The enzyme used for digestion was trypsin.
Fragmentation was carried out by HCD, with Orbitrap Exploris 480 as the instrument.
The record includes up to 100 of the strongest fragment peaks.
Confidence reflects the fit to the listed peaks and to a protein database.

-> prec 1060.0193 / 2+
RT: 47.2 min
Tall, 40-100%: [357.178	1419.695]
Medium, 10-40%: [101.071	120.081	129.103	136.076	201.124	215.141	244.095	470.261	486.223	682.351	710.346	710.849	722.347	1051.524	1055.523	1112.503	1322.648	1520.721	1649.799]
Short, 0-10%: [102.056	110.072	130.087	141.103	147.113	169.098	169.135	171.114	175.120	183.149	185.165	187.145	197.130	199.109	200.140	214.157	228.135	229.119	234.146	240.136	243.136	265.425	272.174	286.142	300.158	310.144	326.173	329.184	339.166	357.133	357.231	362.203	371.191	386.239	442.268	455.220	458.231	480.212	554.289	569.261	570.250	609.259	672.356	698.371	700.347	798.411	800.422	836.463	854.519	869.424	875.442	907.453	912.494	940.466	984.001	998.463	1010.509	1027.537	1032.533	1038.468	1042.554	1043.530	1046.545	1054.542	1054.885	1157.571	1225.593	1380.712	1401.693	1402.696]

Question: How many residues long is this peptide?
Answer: It has 18 residues.

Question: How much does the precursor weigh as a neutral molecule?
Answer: Neutral mass: 2118.024 Da; formula: (m/z − 1.00728) × 2.

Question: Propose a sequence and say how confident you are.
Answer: LDQIETPPINEFLEDMSK - 0.99

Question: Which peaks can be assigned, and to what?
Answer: 101.071: imm(Q); 102.056: imm(E); 120.081: imm(F); 129.103: y1-H2O+; 130.087: y1-NH3+; 147.113: y1+; 171.114: int TP-CO; 199.109: int TP; 200.140: int IN-CO; 201.124: a2+; 215.141: int IE-CO; 228.135: int IN; 229.119: b2+; 234.146: y2+; 243.136: int IE; 244.095: int DQ; 329.184: a3+; 339.166: b3-H2O+; 357.178: b3+; 442.268: a4+; 470.261: b4+; 480.212: y4+; 486.223: int DQIE; 609.259: y5+; 672.356: a6+; 682.351: b6-H2O+; 700.347: b6+; 710.346: y12++; 710.849: y12++ iso1; 722.347: y6+; 869.424: y7+; 998.463: y8+; 1051.524: precursor-NH3++; 1112.503: y9+; 1225.593: y10+; 1322.648: y11+; 1401.693: y12-H2O+; 1402.696: y12-H2O+ iso1; 1419.695: y12+; 1520.721: y13+; 1649.799: y14+

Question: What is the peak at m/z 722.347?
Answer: m/z 722.347, ion y6+, the last 6 residues (LEDMSK), charge 1+.